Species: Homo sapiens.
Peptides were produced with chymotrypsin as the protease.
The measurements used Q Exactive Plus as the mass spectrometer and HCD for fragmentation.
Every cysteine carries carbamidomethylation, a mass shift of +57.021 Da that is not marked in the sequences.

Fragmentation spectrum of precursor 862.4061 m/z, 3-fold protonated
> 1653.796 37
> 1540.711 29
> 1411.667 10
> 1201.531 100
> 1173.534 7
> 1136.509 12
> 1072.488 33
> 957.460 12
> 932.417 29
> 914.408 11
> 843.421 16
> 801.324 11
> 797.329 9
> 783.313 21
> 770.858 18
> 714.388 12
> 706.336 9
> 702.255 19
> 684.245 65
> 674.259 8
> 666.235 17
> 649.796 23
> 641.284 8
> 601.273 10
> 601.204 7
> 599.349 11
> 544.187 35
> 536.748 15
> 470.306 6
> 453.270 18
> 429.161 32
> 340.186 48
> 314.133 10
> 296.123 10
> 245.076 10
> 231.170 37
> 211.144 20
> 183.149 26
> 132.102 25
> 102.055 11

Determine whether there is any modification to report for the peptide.
No, none to report.

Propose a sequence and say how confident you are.
IRVTEDENDEPIEIPSEDDGTVL
Estimated probability: 0.99

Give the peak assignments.
102.06 imm(E), 132.10 y1, 183.15 int. PI-28, 211.14 int. PI, 231.17 y2, 245.08 int. ED, 296.12 int. PSE-18, 314.13 int. PSE, 340.19 int. EPI, 429.16 int. PSED, 453.27 int. PIEI, 470.31 b4, 536.75 b9^2, 544.19 int. PSEDD, 599.35 b5, 601.27 b10^2, 641.28 b11-17^2, 649.80 b11^2, 706.34 b12^2, 770.86 b13^2, 843.42 b7, 914.41 y9-18, 932.42 y9, 957.46 b8, 1072.49 b9, 1173.53 a10, 1201.53 b10, 1411.67 b12, 1540.71 b13, 1653.80 b14

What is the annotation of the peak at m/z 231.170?
The peak at m/z 231.170 comes from y2, that is, the last 2 residues (VL), charge 1+.